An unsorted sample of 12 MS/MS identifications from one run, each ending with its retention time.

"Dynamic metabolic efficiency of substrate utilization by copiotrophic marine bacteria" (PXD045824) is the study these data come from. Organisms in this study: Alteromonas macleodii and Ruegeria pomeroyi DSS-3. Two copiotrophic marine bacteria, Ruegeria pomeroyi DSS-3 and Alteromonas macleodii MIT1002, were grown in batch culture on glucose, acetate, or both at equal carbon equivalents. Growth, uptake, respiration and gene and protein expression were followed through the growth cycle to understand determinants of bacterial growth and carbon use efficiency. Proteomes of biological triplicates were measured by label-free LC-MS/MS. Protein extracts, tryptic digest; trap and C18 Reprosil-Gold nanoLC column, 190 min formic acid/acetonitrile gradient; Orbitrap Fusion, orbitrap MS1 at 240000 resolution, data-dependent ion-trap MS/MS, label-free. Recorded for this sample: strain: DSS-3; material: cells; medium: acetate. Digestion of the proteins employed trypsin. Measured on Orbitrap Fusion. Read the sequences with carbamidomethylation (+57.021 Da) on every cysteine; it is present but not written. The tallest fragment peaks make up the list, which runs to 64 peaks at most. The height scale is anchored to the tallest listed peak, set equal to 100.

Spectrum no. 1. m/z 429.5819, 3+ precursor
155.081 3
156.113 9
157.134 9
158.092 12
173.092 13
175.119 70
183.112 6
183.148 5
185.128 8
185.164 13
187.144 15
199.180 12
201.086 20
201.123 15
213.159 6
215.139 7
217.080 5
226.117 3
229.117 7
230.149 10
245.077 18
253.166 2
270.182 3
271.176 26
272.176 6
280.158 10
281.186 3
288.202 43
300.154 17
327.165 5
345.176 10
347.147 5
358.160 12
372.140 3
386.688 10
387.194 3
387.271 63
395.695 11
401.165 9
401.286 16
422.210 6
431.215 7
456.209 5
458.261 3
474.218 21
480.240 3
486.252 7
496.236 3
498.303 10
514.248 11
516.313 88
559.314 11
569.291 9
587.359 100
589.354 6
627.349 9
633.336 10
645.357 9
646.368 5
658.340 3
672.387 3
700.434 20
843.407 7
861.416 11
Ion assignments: {"y1 +R": 175.12, "y2 +I": 288.20, "y3 +V": 387.27, "y4 +E": 516.31, "y6 +LA": 700.43, "b2 +TK": 230.15, "b3 +D": 345.18, "b3²⁺": 173.09, "b4 +E": 474.22, "y1-NH3": 158.09, "y2-NH3": 271.18, "y4-H2O": 498.30, "b3-H2O": 327.17, "b4-H2O": 456.21, "b5-H2O": 569.29, "internal LA-CO": 157.13, "internal LA": 185.13, "internal VI-CO": 185.16, "internal AE": 201.09, "internal EV-CO": 201.12, "internal VI": 213.16, "internal DE-CO": 217.08, "internal EV": 229.12, "internal DE": 245.08, "internal AEV": 300.15, "internal DEI": 358.16, "internal KDEI": 486.25}
Assignment: TKDEILAEVIR
Match probability: 99%
Other contenders: none
RT: 86.6 min

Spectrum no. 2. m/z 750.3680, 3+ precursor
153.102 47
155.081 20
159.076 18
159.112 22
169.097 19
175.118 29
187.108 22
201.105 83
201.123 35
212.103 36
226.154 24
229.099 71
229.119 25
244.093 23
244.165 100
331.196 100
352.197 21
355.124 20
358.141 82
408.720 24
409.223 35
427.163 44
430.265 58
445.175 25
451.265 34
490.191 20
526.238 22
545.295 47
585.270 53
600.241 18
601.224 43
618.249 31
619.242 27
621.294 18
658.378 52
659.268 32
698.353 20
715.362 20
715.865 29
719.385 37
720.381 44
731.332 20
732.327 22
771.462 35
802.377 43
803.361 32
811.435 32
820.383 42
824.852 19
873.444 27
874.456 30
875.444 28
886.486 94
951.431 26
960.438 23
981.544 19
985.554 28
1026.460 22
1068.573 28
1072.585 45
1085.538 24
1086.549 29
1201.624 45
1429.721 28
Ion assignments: {"y2 +PK": 244.17, "y3 +S": 331.20, "y4 +V": 430.27, "y5 +D": 545.30, "y6 +I": 658.38, "y7 +L": 771.46, "y8 +D": 886.49, "y9 +V": 985.55, "y10 +S": 1072.59, "y11 +E": 1201.62, "y13 +PM": 1429.72, "y13²⁺": 715.36, "b8": 820.38, "y2-H2O": 226.15, "b4-NH3": 355.12, "b6-H2O": 618.25, "b7-H2O": 731.33, "b8-H2O": 802.38, "b8-NH3": 803.36, "internal AGD": 244.09, "internal PME": 358.14, "internal PMES": 445.18, "internal PMESVD": 659.27, "y13²⁺ M+1": 715.87}
Assignment: QAGDYTLAPMESVDLIDVSPK
Match probability: 99%
Other contenders: none
RT: 117.6 min

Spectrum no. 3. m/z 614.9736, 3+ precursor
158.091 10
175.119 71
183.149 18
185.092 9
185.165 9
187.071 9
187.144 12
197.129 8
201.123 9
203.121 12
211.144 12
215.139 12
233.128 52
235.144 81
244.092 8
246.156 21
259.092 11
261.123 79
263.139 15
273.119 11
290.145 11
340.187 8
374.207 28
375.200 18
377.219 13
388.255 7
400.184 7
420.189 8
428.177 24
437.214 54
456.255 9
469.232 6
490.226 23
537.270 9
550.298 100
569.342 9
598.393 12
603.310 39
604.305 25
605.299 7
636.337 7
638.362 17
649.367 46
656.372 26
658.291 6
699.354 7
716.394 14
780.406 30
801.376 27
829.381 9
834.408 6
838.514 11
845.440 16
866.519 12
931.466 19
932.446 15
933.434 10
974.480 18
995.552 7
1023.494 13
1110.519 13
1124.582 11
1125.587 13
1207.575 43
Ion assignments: {"y1 +R": 175.12, "y2 +D": 290.15, "y3 +F": 437.21, "y4 +L": 550.30, "y5 +V": 649.37, "y6 +M": 780.41, "y9 +GGE": 1023.49, "y10 +S": 1110.52, "y11 +P": 1207.58, "b2 +YV": 263.14, "b5 +PYL": 636.34, "y1-NH3": 158.09, "y2-NH3": 273.12, "y3-NH3": 420.19, "a2": 235.14, "internal GGE": 244.09, "internal PYL": 374.21, "internal PSGGE": 428.18}
Assignment: YVPYLPSGGEMVLFDR
Match probability: 99%
Other contenders: none
Likely interfering peptide: LRDAISPIEEIIDEAR [z=3] - y2 246.16, y3 375.20, b4 456.26, y4 490.23, b5 569.34, y5 603.31, b6 656.37, y6 716.39, y7 845.44, y8 974.48, b9 995.55
RT: 122.6 min

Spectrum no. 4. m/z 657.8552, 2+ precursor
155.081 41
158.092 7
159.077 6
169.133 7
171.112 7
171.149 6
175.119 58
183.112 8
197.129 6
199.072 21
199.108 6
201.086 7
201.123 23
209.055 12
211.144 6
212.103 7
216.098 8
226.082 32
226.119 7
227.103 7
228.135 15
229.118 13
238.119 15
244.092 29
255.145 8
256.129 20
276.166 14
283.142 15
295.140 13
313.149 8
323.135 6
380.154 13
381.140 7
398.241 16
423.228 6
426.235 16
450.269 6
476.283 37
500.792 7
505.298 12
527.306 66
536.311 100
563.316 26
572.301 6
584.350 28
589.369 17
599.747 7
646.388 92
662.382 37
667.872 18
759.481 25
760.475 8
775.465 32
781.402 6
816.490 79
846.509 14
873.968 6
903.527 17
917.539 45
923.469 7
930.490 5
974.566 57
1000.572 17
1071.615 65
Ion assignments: {"y1 +R": 175.12, "y2 +T": 276.17, "y4 +SI": 476.28, "y5 +L": 589.37, "y6 +G": 646.39, "y8 +GL": 816.49, "y9 +T": 917.54, "y10 +G": 974.57, "y11 +P": 1071.62, "y11²⁺": 536.31, "b2 +EN": 244.09, "y1-NH3": 158.09, "y9-H2O²⁺": 450.27, "y11-H2O²⁺": 527.31, "b2-H2O": 226.08, "b3-H2O": 323.14, "b4-H2O": 380.15, "b4-NH3": 381.14, "a2": 216.10, "a3": 313.15, "internal PG": 155.08, "internal GT": 159.08, "internal GL": 171.11, "internal LS-H2O": 183.11, "internal LS": 201.12, "internal NP": 212.10, "internal GLG": 228.14, "internal PGT-H2O": 238.12, "internal PGT": 256.13, "internal PGTGL": 426.24}
Assignment: ENPGTGLGLSITR
Match probability: 99%
Other contenders: none
Likely interfering peptide: SGDGPGALVSLSTR [z=2] - y5 563.32, y6 662.38, y7 775.47, y8 846.51, y9 903.53, y10 1000.57
RT: 80.7 min

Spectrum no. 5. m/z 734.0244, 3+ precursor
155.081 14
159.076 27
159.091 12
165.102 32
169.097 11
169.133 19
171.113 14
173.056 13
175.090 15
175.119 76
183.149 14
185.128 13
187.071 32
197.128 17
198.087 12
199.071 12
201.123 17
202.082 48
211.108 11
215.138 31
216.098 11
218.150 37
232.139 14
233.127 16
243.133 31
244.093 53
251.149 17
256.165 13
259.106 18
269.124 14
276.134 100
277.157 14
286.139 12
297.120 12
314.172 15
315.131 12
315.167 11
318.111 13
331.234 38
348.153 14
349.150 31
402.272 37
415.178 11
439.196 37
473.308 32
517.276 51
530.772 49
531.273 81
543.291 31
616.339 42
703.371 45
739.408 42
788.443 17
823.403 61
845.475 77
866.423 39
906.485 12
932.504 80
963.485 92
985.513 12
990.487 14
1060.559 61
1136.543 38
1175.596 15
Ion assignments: {"y2 +AK": 218.15, "y3 +L": 331.23, "y4 +A": 402.27, "y5 +A": 473.31, "y8 +SDI": 788.44, "y9 +G": 845.48, "y10 +S": 932.50, "y12 +GA": 1060.56, "y13 +D": 1175.60, "b2 +FQ": 276.13, "b3 +Y": 439.20, "b7": 823.40, "y2-NH3": 201.12, "y11-H2O": 985.51, "b2-NH3": 259.11, "internal GAS-H2O": 198.09, "internal GAS": 216.10, "internal ADG": 244.09, "internal IAA": 256.17, "internal LEA": 314.17, "internal ADGA": 315.13, "internal MAD": 318.11}
Assignment: FQYLEAAMADGASGSDIAALAK
Match probability: 99%
Other contenders: none
Likely interfering peptide: SNFLLHYNFPPYSVGEVGR [z=3] - y1 175.12, b2 202.08, y2 232.14, b3 349.15, y5 517.28, y6 616.34, y7 703.37, y9 963.49
RT: 115.6 min

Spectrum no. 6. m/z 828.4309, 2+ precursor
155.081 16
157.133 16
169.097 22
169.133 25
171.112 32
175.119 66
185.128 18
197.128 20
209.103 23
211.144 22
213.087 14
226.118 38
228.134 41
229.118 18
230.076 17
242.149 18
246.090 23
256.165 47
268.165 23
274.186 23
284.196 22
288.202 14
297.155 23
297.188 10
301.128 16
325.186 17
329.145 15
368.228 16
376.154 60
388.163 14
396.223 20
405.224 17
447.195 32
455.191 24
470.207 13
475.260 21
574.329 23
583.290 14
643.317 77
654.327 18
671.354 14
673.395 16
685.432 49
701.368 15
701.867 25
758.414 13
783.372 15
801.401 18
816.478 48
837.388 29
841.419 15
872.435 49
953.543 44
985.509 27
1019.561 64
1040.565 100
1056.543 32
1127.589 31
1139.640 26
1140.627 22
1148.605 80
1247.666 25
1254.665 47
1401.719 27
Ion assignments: {"y3 +HYG": 376.15, "y4 +A": 447.20, "y6 +PV": 643.32, "y9 +AGT": 872.44, "y10 +I": 985.51, "y11 +A": 1056.54, "y12 +A": 1127.59, "b2 +GL": 171.11, "b3 +L": 284.20, "b7": 671.35, "y8-H2O": 783.37, "b6-NH3": 583.29, "b7-NH3": 654.33, "internal IAG": 242.15, "internal PVA": 268.17, "internal NMAA": 388.16, "internal PVAH": 405.22}
Assignment: GLLNMAAIAGTPVAHYG
Match probability: 99%
Other contenders: none
Likely interfering peptide: AALFDVSHMGQVILR [z=2] - y1 175.12, b3 256.17, y2 288.20, y6 685.43, y7 816.48, b8 841.42, y9 1040.57, y11 1254.67, y12 1401.72
RT: 115.0 min

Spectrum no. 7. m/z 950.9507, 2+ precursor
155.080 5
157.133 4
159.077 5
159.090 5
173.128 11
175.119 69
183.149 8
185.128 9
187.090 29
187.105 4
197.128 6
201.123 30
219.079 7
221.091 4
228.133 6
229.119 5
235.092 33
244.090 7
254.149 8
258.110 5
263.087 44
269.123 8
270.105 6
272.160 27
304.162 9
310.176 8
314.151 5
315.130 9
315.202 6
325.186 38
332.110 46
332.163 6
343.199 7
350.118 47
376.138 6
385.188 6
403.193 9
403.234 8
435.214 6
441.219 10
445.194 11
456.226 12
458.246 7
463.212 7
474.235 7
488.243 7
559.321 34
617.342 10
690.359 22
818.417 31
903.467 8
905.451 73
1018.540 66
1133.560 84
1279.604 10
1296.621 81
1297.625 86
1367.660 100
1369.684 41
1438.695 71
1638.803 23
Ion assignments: {"y1 +R": 175.12, "y2 +E": 304.16, "y3 +V": 403.23, "y5 +GV": 559.32, "y6 +M": 690.36, "y7 +Q": 818.42, "y8 +S": 905.45, "y9 +L": 1018.54, "y10 +D": 1133.56, "y11 +Y": 1296.62, "y12 +A": 1367.66, "y13 +A": 1438.70, "y15 +SL": 1638.80, "b2 +MM": 263.09, "b3 +S": 350.12, "y11-NH3": 1279.60, "b3-H2O": 332.11, "b4-H2O": 445.19, "a2": 235.09, "internal LA-CO": 157.13, "internal SL-CO": 173.13, "internal LA": 185.13, "internal SL": 201.12, "internal MS": 219.08, "internal DL": 229.12, "internal SLA-H2O": 254.15, "internal SLA": 272.16, "internal MSL-H2O": 314.15, "internal MSL": 332.16, "internal SLAA": 343.20, "y11 M+1": 1297.63}
Assignment: MMSLAAYDLSQMGVVER
Match probability: 99%
Other contenders: none
RT: 116.2 min

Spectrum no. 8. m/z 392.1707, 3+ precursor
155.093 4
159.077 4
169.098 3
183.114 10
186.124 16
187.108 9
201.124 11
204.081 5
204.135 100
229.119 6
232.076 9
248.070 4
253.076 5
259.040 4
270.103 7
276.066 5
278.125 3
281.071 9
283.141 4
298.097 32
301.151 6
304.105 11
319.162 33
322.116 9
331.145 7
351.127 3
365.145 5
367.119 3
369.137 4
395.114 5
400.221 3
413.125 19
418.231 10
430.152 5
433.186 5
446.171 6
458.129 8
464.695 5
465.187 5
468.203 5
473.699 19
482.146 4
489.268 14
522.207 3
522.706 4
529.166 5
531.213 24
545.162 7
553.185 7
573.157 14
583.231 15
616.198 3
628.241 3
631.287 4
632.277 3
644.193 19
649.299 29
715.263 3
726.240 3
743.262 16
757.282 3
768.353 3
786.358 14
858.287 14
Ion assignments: {"y2 +GK": 204.14, "y3 +D": 319.16, "y4 +V": 418.23, "y5 +A": 489.27, "y6 +C": 649.30, "y7 +H": 786.36, "y8²⁺ +C": 473.70, "y9²⁺ +D": 531.21, "b2 +LD": 229.12, "b6": 757.28, "y2-H2O": 186.12, "y2-NH3": 187.11, "y3-H2O": 301.15, "y4-H2O": 400.22, "y6-H2O": 631.29, "y6-NH3": 632.28, "y7-H2O": 768.35, "y8-H2O²⁺": 464.70, "y8-NH3²⁺": 465.19, "y9-H2O²⁺": 522.21, "a2": 201.12, "internal CA-CO": 204.08, "internal CA": 232.08, "internal DC-CO": 248.07, "internal CH-CO": 270.10, "internal DC": 276.07, "internal CH": 298.10, "internal CAV": 331.15, "internal HCA": 369.14, "internal DCH": 413.13, "internal CAVD": 446.17, "internal CHC": 458.13, "internal HCAV": 468.20, "internal CHCA": 529.17, "internal DCHC": 573.16}
Assignment: LDCHCAVDGK
Match probability: 99%
Other contenders: none
RT: 34.1 min

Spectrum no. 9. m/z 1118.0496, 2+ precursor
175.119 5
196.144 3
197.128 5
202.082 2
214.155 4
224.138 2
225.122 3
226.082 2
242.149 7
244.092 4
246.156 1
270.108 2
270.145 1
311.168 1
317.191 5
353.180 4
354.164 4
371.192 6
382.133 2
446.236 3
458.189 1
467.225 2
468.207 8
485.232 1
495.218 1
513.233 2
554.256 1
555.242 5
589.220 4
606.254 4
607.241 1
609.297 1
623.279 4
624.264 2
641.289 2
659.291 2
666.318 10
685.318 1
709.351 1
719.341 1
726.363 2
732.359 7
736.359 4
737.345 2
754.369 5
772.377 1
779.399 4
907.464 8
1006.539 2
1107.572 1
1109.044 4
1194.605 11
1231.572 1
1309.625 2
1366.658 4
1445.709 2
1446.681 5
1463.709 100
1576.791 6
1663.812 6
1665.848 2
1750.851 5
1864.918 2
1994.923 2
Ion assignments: {"y1 +R": 175.12, "y2 +A": 246.16, "y3 +A": 317.19, "y4 +E": 446.24, "y5 +Y": 609.30, "y6 +G": 666.32, "y7 +L": 779.40, "y8 +Q": 907.46, "y9 +V": 1006.54, "y10 +T": 1107.57, "y11 +S": 1194.61, "y12 +D": 1309.63, "y13 +G": 1366.66, "y14 +P": 1463.71, "y14²⁺": 732.36, "y15 +L": 1576.79, "y16 +S": 1663.81, "y17 +S": 1750.85, "y18 +N": 1864.92, "b2 +QL": 242.15, "b3 +E": 371.19, "b4 +N": 485.23, "b6 +SS": 659.29, "b7 +L": 772.38, "y14-H2O": 1445.71, "y14-NH3": 1446.68, "b2-H2O": 224.14, "b2-NH3": 225.12, "b3-H2O": 353.18, "b3-NH3": 354.16, "b4-H2O": 467.23, "b4-NH3": 468.21, "b5-H2O": 554.26, "b5-NH3": 555.24, "b6-H2O": 641.29, "b7-H2O": 754.37, "a2": 214.16, "precursor-H2O²⁺": 1109.04, "internal NS": 202.08, "internal EN-H2O": 226.08, "internal EN": 244.09, "internal PGD": 270.11, "internal PGDST": 458.19}
Assignment: QLENSSLPGDSTVQLGYEAAR
Match probability: 99%
Other contenders: none
RT: 88.0 min

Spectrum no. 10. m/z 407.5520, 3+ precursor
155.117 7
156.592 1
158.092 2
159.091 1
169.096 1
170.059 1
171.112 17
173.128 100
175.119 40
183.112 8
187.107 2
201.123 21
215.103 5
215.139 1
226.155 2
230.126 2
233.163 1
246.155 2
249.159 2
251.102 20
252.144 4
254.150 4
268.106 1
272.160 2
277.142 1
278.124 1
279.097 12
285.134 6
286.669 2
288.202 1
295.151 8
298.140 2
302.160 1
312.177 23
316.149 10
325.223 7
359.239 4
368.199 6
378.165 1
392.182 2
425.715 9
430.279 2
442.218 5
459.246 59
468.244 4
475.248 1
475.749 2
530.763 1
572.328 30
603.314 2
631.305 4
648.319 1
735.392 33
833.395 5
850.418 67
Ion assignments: {"y1 +R": 175.12, "y2 +H": 312.18, "y2²⁺": 156.59, "y3 +F": 459.25, "y3²⁺": 230.13, "y4 +L": 572.33, "y4²⁺": 286.67, "y5 +Y": 735.39, "y5²⁺": 368.20, "y6 +D": 850.42, "y6²⁺": 425.72, "y7²⁺ +V": 475.25, "b2 +GL": 171.11, "b3 +T": 272.16, "y1-NH3": 158.09, "y2-NH3": 295.15, "y3-NH3": 442.22, "y6-NH3": 833.40, "b3-H2O": 254.15, "b5-H2O": 468.24, "b6-H2O": 631.31, "internal TV-CO": 173.13, "internal TV-H2O": 183.11, "internal VD-CO": 187.11, "internal TV": 201.12, "internal VD": 215.10, "internal LT": 215.14, "internal DY-CO": 251.10, "internal DY": 279.10, "internal FH": 285.13, "internal TVD-H2O": 298.14, "internal TVD": 316.15, "internal VDY": 378.17, "internal DYL": 392.18}
Assignment: GLTVDYLFHR
Match probability: 99%
Other contenders: none
RT: 98.2 min

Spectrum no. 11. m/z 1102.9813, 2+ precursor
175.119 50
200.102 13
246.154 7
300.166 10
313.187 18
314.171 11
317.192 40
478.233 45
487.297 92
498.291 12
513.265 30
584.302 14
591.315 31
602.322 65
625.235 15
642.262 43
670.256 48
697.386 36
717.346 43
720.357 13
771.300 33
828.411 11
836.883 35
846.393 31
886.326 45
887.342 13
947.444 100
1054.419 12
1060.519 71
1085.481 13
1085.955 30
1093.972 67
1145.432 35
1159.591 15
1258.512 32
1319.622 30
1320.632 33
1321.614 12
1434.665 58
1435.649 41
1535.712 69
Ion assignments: {"y1 +R": 175.12, "y2 +A": 246.15, "y3 +A": 317.19, "y5 +AV": 487.30, "y6 +D": 602.32, "y7 +D": 717.35, "y8 +E": 846.39, "y9 +T": 947.44, "y10 +I": 1060.52, "y11 +V": 1159.59, "y12 +C": 1319.62, "y13 +D": 1434.67, "y14 +T": 1535.71, "y15²⁺ +H": 836.88, "b6": 670.26, "b7 +T": 771.30, "b8 +D": 886.33, "b10 +CV": 1145.43, "b11 +I": 1258.51, "y3-NH3": 300.17, "a6": 642.26, "precursor-H2O²⁺": 1093.97, "internal AVAA": 313.19, "y12 M+1": 1320.63}
Assignment: [-17.0265]-QYGSNHTDCVITEDDAVAAR
Match probability: 99%
Other contenders: none
RT: 75.1 min

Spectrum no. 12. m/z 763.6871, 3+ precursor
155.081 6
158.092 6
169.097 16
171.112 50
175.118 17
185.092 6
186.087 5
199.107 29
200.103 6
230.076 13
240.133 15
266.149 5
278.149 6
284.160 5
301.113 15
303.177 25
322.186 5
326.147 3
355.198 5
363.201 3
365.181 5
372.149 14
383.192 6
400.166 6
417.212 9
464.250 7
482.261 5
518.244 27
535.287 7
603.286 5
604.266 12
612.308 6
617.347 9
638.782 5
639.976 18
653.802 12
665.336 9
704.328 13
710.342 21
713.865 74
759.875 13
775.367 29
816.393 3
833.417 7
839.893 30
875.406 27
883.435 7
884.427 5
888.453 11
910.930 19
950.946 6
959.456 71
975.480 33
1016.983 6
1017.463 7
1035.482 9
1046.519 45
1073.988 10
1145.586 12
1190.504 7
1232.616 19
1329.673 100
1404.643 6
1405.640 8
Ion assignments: {"y1 +R": 175.12, "y5": 617.35, "y7 +TD": 833.42, "y7²⁺": 417.21, "y9 +SD": 1035.48, "y9²⁺": 518.24, "y11²⁺ +GD": 604.27, "y12²⁺ +V": 653.80, "y13²⁺ +L": 710.34, "y14²⁺ +V": 759.88, "y15²⁺ +C": 839.89, "y16²⁺ +A": 875.41, "y17²⁺ +A": 910.93, "y18²⁺ +P": 959.46, "y21²⁺ +GGD": 1073.99, "b3 +AAG": 200.10, "b5 +GD": 372.15, "y1-NH3": 158.09, "y7-NH3": 816.39, "y9-H2O": 1017.46, "y11-NH3": 1190.50, "y18-NH3²⁺": 950.95, "internal AGG": 186.09, "internal GGD": 230.08, "internal PAA": 240.13, "internal AGGD": 301.11, "internal PAAC": 400.17}
Assignment: AAGGDPAACVLVGDSDTDRNTAR
Match probability: 99%
Other contenders: none
Likely interfering peptide: TPPSVASIATQGDGAR [z=2] - b2 199.11, y3 303.18, b4 383.19, b5 482.26, y6 603.29, y7 704.33, y8 775.37, y9 888.45, y10 975.48, y11 1046.52, y12 1145.59, y13 1232.62, y14 1329.67
RT: 67.9 min